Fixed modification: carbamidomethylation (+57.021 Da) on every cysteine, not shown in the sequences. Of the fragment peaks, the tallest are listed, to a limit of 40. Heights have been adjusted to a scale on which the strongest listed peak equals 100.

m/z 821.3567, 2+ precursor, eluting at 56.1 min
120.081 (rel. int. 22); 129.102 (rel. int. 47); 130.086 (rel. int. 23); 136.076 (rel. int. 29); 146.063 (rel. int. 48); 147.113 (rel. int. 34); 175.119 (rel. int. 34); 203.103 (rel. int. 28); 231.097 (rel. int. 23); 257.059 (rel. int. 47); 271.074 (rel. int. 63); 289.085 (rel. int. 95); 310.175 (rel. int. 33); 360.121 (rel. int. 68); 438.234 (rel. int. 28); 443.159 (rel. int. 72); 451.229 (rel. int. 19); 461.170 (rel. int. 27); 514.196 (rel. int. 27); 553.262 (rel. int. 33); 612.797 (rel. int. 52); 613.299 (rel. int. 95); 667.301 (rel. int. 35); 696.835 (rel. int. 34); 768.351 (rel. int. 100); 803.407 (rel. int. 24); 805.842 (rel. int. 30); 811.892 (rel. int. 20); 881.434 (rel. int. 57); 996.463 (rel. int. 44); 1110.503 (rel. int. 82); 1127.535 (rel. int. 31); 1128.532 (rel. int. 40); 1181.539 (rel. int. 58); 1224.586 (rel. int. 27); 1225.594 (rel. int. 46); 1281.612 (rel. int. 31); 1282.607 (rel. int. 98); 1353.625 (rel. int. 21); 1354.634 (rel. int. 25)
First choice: [Delta:H(2)C(2)]-M[Oxidation]DATANDITNDQYK
P(correct): 0.80
Other contenders: none of these (0.20)
Interpreted peaks:
120.081 (rel. int. 22) [unassigned]; 129.102 (rel. int. 47) [y1-H2O]; 130.086 (rel. int. 23) [y1-NH3]; 136.076 (rel. int. 29) [immonium Y]; 146.063 (rel. int. 48) [a1]; 147.113 (rel. int. 34) [y1]; 175.119 (rel. int. 34) [unassigned]; 203.103 (rel. int. 28) [unassigned]; 231.097 (rel. int. 23) [unassigned]; 257.059 (rel. int. 47) [unassigned]; 271.074 (rel. int. 63) [b2-H2O]; 289.085 (rel. int. 95) [b2]; 310.175 (rel. int. 33) [y2]; 360.121 (rel. int. 68) [b3]; 438.234 (rel. int. 28) [y3]; 443.159 (rel. int. 72) [b4-H2O]; 451.229 (rel. int. 19) [unassigned]; 461.170 (rel. int. 27) [b4]; 514.196 (rel. int. 27) [b5-H2O]; 553.262 (rel. int. 33) [y4]; 612.797 (rel. int. 52) [unassigned]; 613.299 (rel. int. 95) [unassigned]; 667.301 (rel. int. 35) [y5]; 696.835 (rel. int. 34) [unassigned]; 768.351 (rel. int. 100) [y6]; 803.407 (rel. int. 24) [unassigned]; 805.842 (rel. int. 30) [unassigned]; 811.892 (rel. int. 20) [unassigned]; 881.434 (rel. int. 57) [y7]; 996.463 (rel. int. 44) [y8]; 1110.503 (rel. int. 82) [y9]; 1127.535 (rel. int. 31) [unassigned]; 1128.532 (rel. int. 40) [unassigned]; 1181.539 (rel. int. 58) [y10]; 1224.586 (rel. int. 27) [unassigned]; 1225.594 (rel. int. 46) [unassigned]; 1281.612 (rel. int. 31) [unassigned]; 1282.607 (rel. int. 98) [unassigned]; 1353.625 (rel. int. 21) [y12]; 1354.634 (rel. int. 25) [y12 isotope]

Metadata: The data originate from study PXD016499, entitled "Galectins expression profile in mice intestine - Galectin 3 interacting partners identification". Source species: Mus musculus. Recorded for this sample: strain: C57BL/6; material: jejunum enterocytes. Cleaved with trypsin. Fragmentation | HCD.